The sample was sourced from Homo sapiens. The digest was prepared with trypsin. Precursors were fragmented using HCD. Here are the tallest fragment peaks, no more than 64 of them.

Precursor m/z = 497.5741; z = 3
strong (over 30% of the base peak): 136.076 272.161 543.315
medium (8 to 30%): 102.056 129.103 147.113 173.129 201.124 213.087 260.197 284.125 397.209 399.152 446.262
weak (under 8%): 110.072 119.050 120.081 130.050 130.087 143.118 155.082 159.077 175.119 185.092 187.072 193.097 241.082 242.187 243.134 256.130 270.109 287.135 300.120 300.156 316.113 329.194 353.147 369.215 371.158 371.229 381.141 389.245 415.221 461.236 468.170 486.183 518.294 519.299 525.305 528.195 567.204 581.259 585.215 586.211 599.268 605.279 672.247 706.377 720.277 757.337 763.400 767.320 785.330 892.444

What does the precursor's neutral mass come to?
The calculation (m/z − 1.00728) × 3 returns 1489.700 Da.

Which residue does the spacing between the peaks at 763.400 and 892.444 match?
Subtraction gives 129.044, which matches the residue mass of glutamate (E) (129.043).

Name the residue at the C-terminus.
It is lysine (K).

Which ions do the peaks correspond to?
ion	m/z
imm(E)	102.056
y1-H2O	129.103
y1-NH3	130.087
imm(Y)	136.076
y1	147.113
internal PG	155.082
internal GE-CO	159.077
a2	173.129
internal SP	185.092
internal GE	187.072
b2	201.124
internal PD	213.087
y2-H2O	242.187
internal EL	243.134
y2	260.197
internal PDG	270.109
y5²⁺	272.161
internal PGE	284.125
internal SPD	300.120
internal GEL	300.156
internal GEE	316.113
y3-H2O	371.229
internal PGEL	397.209
internal PDGE	399.152
y4	446.262
y5-H2O	525.305
internal PDGEE	528.195
y5	543.315
b6-H2O	581.259
internal PDGEEG	585.215
b6	599.268
y6	706.377
a8	757.337
y7	763.400
b8-H2O	767.320
b8	785.330
y8	892.444

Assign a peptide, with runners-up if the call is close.
1. ISPDGEEGYPGELK, confident

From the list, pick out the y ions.
y1, y2, y4, y5, y6, y7 and y8.